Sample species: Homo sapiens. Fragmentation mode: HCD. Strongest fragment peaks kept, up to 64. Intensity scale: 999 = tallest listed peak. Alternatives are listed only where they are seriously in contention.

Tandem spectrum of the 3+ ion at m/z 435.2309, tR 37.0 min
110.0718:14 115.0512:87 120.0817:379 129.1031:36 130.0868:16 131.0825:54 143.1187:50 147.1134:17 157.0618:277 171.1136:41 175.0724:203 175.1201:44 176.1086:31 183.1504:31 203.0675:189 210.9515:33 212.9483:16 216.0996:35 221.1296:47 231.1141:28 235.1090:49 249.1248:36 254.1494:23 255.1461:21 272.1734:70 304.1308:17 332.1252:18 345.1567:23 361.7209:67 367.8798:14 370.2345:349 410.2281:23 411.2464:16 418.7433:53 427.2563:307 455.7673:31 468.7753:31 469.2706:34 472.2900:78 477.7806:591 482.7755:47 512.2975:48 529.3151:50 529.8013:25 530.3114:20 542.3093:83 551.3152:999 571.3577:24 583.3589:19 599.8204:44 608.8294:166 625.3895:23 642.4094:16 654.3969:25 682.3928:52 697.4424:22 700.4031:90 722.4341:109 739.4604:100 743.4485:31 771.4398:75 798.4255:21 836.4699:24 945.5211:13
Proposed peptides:
1. SDFTNPLTRPR (prob. 99%)
Modified residues: none; Molecular formula: C56H90N18O18; Intensity explained: 73%; Cleavages seen: 8 of 10; Order not shown by the fragments: L7-R9
Ions assigned: imm F 120.08, a2+ 175.07, y1+ 175.12, b2+ 203.07, TN internal 216.10, FT-CO internal 221.13, FT-H2O internal 231.11, FT internal 249.12, y2-NH3+ 255.15, y2+ 272.17, b3-H2O+ 332.13, y6-NH3++ 361.72, y9+++ 367.88, y6++ 370.23, y3-NH3+ 411.25, y7-NH3++ 418.74, y7++ 427.26, y8-H2O++ 468.78, y8-NH3++ 469.27, y8++ 477.78, y4-NH3+ 512.30, y9-H2O++ 542.31, y9++ 551.32, y10-H2O++ 599.82, y10++ 608.83, y5+ 642.41, y6-NH3+ 722.43, y6+ 739.46